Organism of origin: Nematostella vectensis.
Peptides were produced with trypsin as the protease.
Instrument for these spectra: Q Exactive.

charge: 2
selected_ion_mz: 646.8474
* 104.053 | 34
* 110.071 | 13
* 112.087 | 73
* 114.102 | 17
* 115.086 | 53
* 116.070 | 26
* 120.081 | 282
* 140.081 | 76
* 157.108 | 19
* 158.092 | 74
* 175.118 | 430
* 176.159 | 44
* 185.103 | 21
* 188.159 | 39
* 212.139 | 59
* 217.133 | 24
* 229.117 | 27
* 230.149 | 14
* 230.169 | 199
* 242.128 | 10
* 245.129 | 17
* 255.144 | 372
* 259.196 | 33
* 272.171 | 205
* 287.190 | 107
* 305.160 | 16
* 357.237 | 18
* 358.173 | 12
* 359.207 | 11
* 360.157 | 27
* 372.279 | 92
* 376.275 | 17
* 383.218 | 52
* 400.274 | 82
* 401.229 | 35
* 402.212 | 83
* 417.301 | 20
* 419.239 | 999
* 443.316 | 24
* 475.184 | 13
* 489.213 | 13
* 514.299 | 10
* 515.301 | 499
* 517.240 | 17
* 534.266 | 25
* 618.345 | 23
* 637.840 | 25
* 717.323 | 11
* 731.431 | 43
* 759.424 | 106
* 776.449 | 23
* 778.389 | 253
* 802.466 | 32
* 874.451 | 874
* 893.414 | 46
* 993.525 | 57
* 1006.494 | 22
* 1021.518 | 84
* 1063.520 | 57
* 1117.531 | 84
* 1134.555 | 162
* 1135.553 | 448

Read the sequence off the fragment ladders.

With a charge of 2+, the precursor at m/z 646.8474 amounts to 1291.680 Da as a neutral molecule.

The y-ion series, read from the C-terminus, with a start of 19.018 (water plus a proton):
y1 175.118: +156.100 = R
y2 272.171: +97.053 = P
y3 419.239: +147.068 = F
y4 534.266: +115.027 = D
y6 778.389: +244.123 = a mass that would fit F + P, or L/I + M
y7 893.414: +115.025 = D
y8 1006.494: +113.080 = L/I
From the last y ion up to MH+: 286.19 = G with the terminal +229.16

b ions in order from the N-terminus, measured from a proton (1.007):
b1 287.190: +286.183 = G with the terminal +229.16
b2 400.274: +113.084 = L/I
b3 515.301: +115.027 = D
b5 759.424: +244.123 = a mass that would fit F + P, or L/I + M
b6 874.451: +115.027 = D
b7 1021.518: +147.067 = F
How far from the last b ion to MH+ minus water? 253.16 = a mass that would fit P + R

Partial sequence: (tmt)-GLD<gap 244.123>DFPR. Any L could be I.

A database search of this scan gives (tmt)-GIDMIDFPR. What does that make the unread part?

Gap 244.123 -> MI (244.125)
Total: 1291.680 Da calculated, 1291.680 Da from the precursor.

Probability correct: 99%
Peak identities: 104.053 -> imm M | 112.087 -> imm R-17 | 120.081 -> imm F | 157.108 -> y(1)-18 | 158.092 -> y(1)-17 | 175.118 -> y(1) | 229.117 -> internal ID | 230.169 -> whole tag | 245.129 -> internal MI | 255.144 -> y(2)-17 | 259.196 -> a(1) | 272.171 -> y(2) | 287.190 -> b(1) | 360.157 -> internal IDM | 372.279 -> a(2) | 400.274 -> b(2) | 401.229 -> y(3)-18 | 402.212 -> y(3)-17 | 419.239 -> y(3) | 475.184 -> internal DMID | 515.301 -> b(3) | 517.240 -> y(4)-17 | 534.266 -> y(4) | 637.840 -> precursor-18^2 | 731.431 -> a(5) | 759.424 -> b(5) | 778.389 -> y(6) | 874.451 -> b(6) | 893.414 -> y(7) | 993.525 -> a(7) | 1006.494 -> y(8) | 1021.518 -> b(7)